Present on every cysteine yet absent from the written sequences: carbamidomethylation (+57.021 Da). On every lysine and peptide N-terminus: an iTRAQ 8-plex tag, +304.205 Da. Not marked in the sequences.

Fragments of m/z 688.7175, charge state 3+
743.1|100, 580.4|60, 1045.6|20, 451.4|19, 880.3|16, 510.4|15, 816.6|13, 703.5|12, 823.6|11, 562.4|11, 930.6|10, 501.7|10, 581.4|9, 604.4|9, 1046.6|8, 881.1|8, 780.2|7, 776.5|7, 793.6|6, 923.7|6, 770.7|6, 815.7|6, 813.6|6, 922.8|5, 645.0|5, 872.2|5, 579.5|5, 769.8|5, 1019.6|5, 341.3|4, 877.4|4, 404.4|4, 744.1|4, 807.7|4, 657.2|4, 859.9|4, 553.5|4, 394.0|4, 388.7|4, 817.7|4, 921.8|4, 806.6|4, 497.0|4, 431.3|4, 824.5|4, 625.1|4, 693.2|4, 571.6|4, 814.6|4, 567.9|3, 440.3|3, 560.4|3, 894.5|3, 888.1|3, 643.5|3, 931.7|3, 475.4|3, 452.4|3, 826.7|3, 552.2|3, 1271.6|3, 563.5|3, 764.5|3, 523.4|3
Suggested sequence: VAEVLNDPENVEK - 99%
Modified residues: only the fixed ones
Chemical formula: C76[13C]14H150N22[15N]2O30
Calculated monoisotopic mass: 2063.1360 Da
Error: -2.6 ppm
Neutral mass: 2063.131 Da
Residues the ladder does not order: P8-E9, N10-V11
Annotation:
mz,ion
451.4,y1
580.4,y2
793.6,y4
1019.6,y6
510.4,y6^2
567.9,y7^2
625.1,y8^2
404.4,b1
475.4,b2
604.4,b3
703.5,b4
816.6,b5
930.6,b6
1045.6,b7
523.4,b7^2
743.1,b11^2
562.4,y2-18
776.5,y4-17
501.7,y6-18^2 or y6-17^2
452.4,y1+i
563.5,y2-18+i
581.4,y2+i
817.7,b5+i
931.7,b6+i
1046.6,b7+i

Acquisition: Sample from Rattus rattus. The sample: material: INS-1E insulinoma cells; strain: INS-1E. For digestion, trypsin was used. Instrument and fragmentation method: LTQ Orbitrap Velos, CID. Low-resolution MS/MS; allow 0.5 m/z on fragment masses.